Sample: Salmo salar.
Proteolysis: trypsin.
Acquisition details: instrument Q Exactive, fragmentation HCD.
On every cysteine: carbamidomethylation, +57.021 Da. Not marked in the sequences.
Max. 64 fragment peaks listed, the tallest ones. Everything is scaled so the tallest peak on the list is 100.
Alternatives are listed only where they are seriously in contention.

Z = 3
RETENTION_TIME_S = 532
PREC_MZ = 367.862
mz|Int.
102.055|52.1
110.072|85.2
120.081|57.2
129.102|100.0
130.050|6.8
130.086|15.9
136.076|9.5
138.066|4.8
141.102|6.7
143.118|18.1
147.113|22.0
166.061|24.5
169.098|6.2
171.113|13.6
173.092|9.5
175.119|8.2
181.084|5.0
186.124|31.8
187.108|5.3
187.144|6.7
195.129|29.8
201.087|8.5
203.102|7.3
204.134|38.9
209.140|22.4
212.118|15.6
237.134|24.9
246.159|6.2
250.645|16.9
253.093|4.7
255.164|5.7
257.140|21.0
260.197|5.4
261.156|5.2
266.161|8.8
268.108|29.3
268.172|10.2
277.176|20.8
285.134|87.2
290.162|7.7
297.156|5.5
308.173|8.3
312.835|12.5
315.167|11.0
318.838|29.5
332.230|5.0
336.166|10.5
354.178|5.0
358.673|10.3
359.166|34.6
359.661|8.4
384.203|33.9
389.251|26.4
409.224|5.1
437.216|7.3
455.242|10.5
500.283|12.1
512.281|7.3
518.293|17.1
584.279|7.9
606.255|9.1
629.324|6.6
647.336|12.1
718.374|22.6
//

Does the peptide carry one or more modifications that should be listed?
None to report.

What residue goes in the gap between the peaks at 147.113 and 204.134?
The residue mass of glycine (G) is 57.021, which matches the gap of 57.021.

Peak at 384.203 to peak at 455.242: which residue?
Taking the difference yields 71.039, in agreement with alanine (A), residue mass 71.037.

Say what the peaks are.
| m/z | ion |
|---|---|
| 147.113 | y1 |
| 204.134 | y2 |
| 332.230 | y3 |
| 389.251 | y4 |
| 195.129 | y4++ |
| 518.293 | y5 |
| 647.336 | y6 |
| 718.374 | y7 |
| 409.224 | y8++ |
| 318.838 | y9+++ |
| 285.134 | b2 |
| 384.203 | b3 |
| 455.242 | b4 |
| 584.279 | b5 |
| 129.102 | y1-H2O |
| 130.086 | y1-NH3 |
| 186.124 | y2-H2O |
| 187.108 | y2-NH3 |
| 500.283 | y5-H2O |
| 250.645 | y5-H2O++ |
| 629.324 | y6-H2O |
| 315.167 | y6-H2O++ |
| 257.140 | a2 |
| 143.118 | internal VA-CO |
| 171.113 | internal VA |
| 173.092 | internal AE-CO |
| 201.087 | internal AE |
| 209.140 | internal HV-CO |
| 237.134 | internal HV |
| 308.173 | internal HVA |
| 437.216 | internal HVAE |
| 102.055 | imm. E |
| 110.072 | imm. H |
| 120.081 | imm. F |

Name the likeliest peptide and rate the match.
FHVAEEGKGK (99%)